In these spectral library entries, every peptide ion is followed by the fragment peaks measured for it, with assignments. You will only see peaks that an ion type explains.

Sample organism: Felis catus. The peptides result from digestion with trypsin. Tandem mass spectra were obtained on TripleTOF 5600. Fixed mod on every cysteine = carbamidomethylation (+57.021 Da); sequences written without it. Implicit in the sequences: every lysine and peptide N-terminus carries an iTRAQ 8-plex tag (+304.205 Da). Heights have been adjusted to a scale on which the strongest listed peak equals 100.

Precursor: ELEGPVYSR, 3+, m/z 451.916
* 112.087 / 4 "R-NH3 immonium"
* 127.086 / 18 "GP-CO internal"
* 136.077 / 18 "Y immonium"
* 155.080 / 22 "GP internal"
* 158.094 / 15 "y1-NH3+"
* 169.134 / 22 "PV-CO internal"
* 175.119 / 26 "y1+"
* 197.130 / 15 "PV internal"
* 245.125 / 20 "y2-NH3+"
* 262.153 / 23 "y2+"
* 406.261 / 11 "a1+"
* 408.182 / 12 "y3-NH3+"
* 425.216 / 53 "y3+"
* 434.255 / 100 "b1+"
* 519.350 / 4 "a2+"
* 524.282 / 35 "y4+"
* 529.324 / 4 "b2-H2O+"
* 547.338 / 28 "b2+"
* 621.340 / 17 "y5+"
* 678.352 / 23 "y6+"
* 789.393 / 7 "y7-H2O+"
* 807.408 / 5 "y7+"
Assignment confidence: very high, 99%

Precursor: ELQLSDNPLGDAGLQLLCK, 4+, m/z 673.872
* 133.042 / 7 "C(cam) immonium"
* 183.147 / 15 "PL-CO internal"
* 211.143 / 8 "PL internal"
* 242.150 / 16 "LQ internal"
* 244.093 / 7 "GDA internal"
* 268.166 / 7 "PLG internal"
* 305.210 / 15 "tag ion"
* 317.109 / 9 "SDN internal"
* 383.191 / 34 "PLGD internal"
* 406.260 / 7 "a1+"
* 434.252 / 100 "b1+"
* 451.317 / 58 "y1+"
* 511.251 / 9 "PLGDAG internal"
* 519.347 / 9 "a2+"
* 547.335 / 54 "b2+"
* 611.343 / 83 "y2+"
* 647.393 / 12 "a3+"
* 724.430 / 38 "y3+"
* 760.485 / 9 "a4+"
* 788.488 / 25 "b4+"
* 837.510 / 15 "y4+"
* 857.502 / 9 "b5-H2O+"
* 875.512 / 11 "b5+"
* 990.542 / 21 "b6+"
* 1087.570 / 15 "b7-NH3+"
* 1104.585 / 79 "b7+"
* 1297.701 / 9 "b9-NH3+"
Assignment confidence: very high, 99%

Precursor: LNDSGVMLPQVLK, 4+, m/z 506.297
* 104.053 / 10 "M immonium"
* 305.210 / 26 "tag ion"
* 418.293 / 56 "b1+"
* 451.316 / 100 "y1+"
* 532.330 / 17 "b2+"
* 564.396 / 32 "y2+"
* 647.374 / 20 "b3+"
* 663.476 / 17 "y3+"
* 773.408 / 12 "b5-H2O+"
* 774.386 / 9 "b5-NH3+"
* 791.417 / 35 "b5+"
* 873.467 / 9 "b6-NH3+"
* 888.576 / 15 "y5+"
* 890.472 / 22 "b6+"
Assignment confidence: very high, 99%

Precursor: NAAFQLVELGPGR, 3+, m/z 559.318
* 158.092 / 17 "y1-NH3+"
* 175.119 / 25 "y1+"
* 312.169 / 29 "y3-NH3+"
* 329.192 / 16 "y3+"
* 369.188 / 32 "y4-NH3+"
* 386.215 / 53 "y4+"
* 419.251 / 56 "b1+"
* 462.296 / 22 "a2+"
* 490.291 / 100 "b2+"
* 499.290 / 60 "y5+"
* 561.336 / 79 "b3+"
* 610.325 / 17 "y6-H2O+"
* 628.342 / 39 "y6+"
* 708.408 / 22 "b4+"
* 727.416 / 26 "y7+"
* 836.463 / 45 "b5+"
* 840.510 / 25 "y8+"
* 949.541 / 16 "b6+"
Assignment confidence: very high, 99%

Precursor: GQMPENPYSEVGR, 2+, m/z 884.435
* 175.118 / 15 "y1+"
* 331.206 / 24 "y3+"
* 490.288 / 97 "b2+"
* 547.281 / 15 "y5+"
* 593.342 / 21 "a3+"
* 621.339 / 37 "b3+"
* 790.373 / 11 "y7-NH3+"
* 807.395 / 31 "y7+"
* 847.440 / 16 "b5+"
* 875.437 / 11 "precursor-H2O++"
* 875.919 / 24 "precursor-NH3++"
* 904.426 / 13 "y8-NH3+"
* 921.440 / 21 "y8+"
* 961.468 / 19 "b6+"
* 1147.525 / 100 "y10+"
* 1221.605 / 11 "b8+"
* 1278.598 / 17 "y11+"
* 1406.649 / 13 "y12+"
* 1437.675 / 17 "b10+"
Assignment confidence: very high, 99%

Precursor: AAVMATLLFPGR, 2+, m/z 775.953
* 305.209 / 35 "tag ion"
* 312.167 / 45 "y3-NH3+"
* 329.191 / 43 "y3+"
* 348.251 / 17 "a1+"
* 376.245 / 100 "b1+"
* 447.281 / 61 "b2+"
* 476.259 / 15 "y4+"
* 546.351 / 37 "b3+"
* 589.350 / 22 "y5+"
* 677.398 / 20 "b4+"
* 702.422 / 17 "y6+"
* 748.422 / 19 "b5+"
* 874.514 / 35 "y8+"
* 944.561 / 18 "b7-H2O+"
* 962.549 / 25 "b7+"
* 1005.548 / 83 "y9+"
* 1075.622 / 18 "b8+"
* 1104.607 / 37 "y10+"
* 1175.640 / 65 "y11+"
Assignment confidence: very high, 99%